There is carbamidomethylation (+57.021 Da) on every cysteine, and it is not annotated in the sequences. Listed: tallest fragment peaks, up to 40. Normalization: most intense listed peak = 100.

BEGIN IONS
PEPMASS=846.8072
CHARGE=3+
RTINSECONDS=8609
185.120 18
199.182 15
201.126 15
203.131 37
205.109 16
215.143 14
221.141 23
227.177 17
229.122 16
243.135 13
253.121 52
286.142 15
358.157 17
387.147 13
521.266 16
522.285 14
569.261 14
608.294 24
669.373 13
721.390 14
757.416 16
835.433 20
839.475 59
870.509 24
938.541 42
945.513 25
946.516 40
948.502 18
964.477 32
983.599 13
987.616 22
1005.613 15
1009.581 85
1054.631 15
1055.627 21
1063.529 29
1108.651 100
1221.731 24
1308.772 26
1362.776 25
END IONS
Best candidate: LIIHQTLSVLEDIVENISGESTK
Conf.: 90%
Modifications: none; Formula: C111H188N28O39; Calculated mass: 2537.3588 Da; Precursor error: +16.1 ppm; Matched intensity: 31%; Bond coverage: 9 of 22; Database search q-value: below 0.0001; Protein: Exportin-6 (XPO6, Q96QU8); Observed mass: 2537.400 Da; Residues whose order the peaks leave open: I3-V9, L10-D12, G19-K23
Marked peaks:
a2	199.182
b2	227.177
y5	521.266
y6	608.294
y7	721.390
y8	835.433
y9	964.477
b9-18	987.616
b9	1005.613
b18(2+)	1009.581
y10	1063.529
b12	1362.776

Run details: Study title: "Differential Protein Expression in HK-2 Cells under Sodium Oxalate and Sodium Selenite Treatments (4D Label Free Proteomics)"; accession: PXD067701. Source organism: Homo sapiens. Sample conditions: strain: HK-2; material: cells. Peptides were generated by digestion with trypsin. Instrument: Q Exactive, HCD.